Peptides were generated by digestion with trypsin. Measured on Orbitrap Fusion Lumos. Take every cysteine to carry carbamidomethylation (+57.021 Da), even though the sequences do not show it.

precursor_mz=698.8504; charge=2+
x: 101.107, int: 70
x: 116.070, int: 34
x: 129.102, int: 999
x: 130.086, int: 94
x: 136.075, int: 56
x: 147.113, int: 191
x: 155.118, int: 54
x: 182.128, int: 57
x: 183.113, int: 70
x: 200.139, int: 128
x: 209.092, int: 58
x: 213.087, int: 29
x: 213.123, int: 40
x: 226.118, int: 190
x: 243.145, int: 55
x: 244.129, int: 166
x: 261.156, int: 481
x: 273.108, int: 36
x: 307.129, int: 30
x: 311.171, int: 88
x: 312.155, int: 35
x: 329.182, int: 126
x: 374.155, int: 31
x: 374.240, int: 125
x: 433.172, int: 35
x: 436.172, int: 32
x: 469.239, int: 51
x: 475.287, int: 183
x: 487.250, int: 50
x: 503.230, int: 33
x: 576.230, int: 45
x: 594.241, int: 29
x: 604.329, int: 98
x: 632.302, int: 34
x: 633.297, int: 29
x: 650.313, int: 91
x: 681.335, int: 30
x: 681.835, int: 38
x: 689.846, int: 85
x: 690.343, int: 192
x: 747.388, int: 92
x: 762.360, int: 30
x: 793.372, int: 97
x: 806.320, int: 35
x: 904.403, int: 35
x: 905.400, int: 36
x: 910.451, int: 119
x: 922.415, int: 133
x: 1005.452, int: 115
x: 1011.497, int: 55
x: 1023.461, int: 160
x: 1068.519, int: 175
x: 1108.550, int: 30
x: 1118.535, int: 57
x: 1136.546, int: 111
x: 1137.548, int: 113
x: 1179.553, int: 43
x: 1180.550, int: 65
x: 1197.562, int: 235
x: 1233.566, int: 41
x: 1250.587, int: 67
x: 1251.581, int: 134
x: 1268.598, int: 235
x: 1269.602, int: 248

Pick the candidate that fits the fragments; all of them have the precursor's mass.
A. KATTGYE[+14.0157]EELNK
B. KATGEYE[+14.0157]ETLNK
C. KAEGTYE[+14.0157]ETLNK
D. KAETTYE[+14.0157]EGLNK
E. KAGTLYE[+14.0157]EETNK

C

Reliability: strong, 90%
Peak assignments:
129.102	y1-H2O
261.156	y2
1269.602	y11 iso1
1268.598	y11
1197.562	y10
690.343	precursor-NH3++
147.113	y1
475.287	y4
1068.519	y9
244.129	y2-NH3
1023.461	b9
1251.581	y11-NH3
922.415	b8
200.139	b2
329.182	b3
374.240	y3
910.451	y7
1005.452	b9-H2O
1137.548	b10 iso1
1136.546	b10
604.329	y5
793.372	b7
130.086	y1-NH3
747.388	y6
650.313	b6
311.171	b3-H2O
689.846	precursor-H2O++
183.113	b2-NH3
101.107	a1
1250.587	b11
182.128	b2-H2O
1118.535	b10-H2O
136.075	immonium Y
1011.497	y8
243.145	y2-H2O
469.239	b5-H2O
487.250	b5
1179.553	y10-H2O
1233.566	b11-NH3
905.400	b8-H2O iso1
273.108	internal E[+14.0157]E
904.403	b8-H2O
312.155	b3-NH3
632.302	b6-H2O
503.230	b9-H2O++
436.172	internal YE[+14.0157]E
374.155	internal E[+14.0157]ET
307.129	internal YE[+14.0157]
1108.550	a10